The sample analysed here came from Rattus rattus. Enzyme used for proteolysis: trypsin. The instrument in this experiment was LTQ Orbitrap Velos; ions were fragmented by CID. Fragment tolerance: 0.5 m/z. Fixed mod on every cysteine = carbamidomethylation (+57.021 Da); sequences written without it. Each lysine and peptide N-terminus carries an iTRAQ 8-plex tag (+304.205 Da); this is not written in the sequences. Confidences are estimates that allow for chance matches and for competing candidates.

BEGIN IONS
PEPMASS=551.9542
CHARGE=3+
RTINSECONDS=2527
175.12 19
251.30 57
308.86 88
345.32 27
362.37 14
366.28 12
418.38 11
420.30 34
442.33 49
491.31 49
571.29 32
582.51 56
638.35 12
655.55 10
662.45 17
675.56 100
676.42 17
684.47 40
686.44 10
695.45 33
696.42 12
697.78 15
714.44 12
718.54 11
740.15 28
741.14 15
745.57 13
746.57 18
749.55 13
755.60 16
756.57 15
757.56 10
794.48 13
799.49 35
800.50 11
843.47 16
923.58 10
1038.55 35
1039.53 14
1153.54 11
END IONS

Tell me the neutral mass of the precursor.
The neutral mass is 1652.841 Da, from (m/z − 1.00728) × 3.

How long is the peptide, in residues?
12 residues in total.

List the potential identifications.
GEFGVEDDRVAR
Certainty: 99%

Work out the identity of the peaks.
175.12 is y1; 345.32 is y3; 251.30 is y4(2+); 308.86 is y5(2+); 366.28 is y6(2+); 582.51 is y10(2+); 362.37 is b1; 491.31 is b2; 638.35 is b3; 695.45 is b4; 794.48 is b5; 923.58 is b6; 1038.55 is b7; 1153.54 is b8; 655.55 is b9(2+); 714.44 is y6-NH3; 843.47 is y7-NH3; 696.42 is b4 iso1; 1039.53 is b7 iso1

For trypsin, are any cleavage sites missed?
1 skipped, after R9.

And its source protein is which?
GRIP and coiled-coil domain-containing protein 1 (Gcc1, A6IEA5, Rattus norvegicus), residues 112 to 123.

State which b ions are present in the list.
b1, b2, b3, b4, b5, b6, b7, b8 and b9.

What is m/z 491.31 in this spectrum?
The ion observed at m/z 491.31 is b2. It represents the first 2 residues (GE), charge 1+.